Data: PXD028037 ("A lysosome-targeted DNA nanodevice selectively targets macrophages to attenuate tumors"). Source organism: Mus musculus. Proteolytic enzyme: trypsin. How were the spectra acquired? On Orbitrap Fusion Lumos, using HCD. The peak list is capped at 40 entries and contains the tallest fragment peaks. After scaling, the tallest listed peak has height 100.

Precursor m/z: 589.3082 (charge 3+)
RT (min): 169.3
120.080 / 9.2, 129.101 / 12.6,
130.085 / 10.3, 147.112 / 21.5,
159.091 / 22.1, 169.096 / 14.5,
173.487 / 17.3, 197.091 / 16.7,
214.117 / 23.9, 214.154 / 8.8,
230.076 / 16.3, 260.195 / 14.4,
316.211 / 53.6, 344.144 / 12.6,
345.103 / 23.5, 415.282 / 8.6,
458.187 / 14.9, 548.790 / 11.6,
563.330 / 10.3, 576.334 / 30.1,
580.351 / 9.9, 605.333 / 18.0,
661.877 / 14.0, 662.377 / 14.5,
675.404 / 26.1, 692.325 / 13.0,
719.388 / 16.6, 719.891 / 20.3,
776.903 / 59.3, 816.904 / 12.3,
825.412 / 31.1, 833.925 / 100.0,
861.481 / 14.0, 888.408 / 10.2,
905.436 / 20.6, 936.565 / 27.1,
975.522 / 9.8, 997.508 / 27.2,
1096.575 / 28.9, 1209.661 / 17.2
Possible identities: no peptide assigned
Observed mass: 1764.903 Da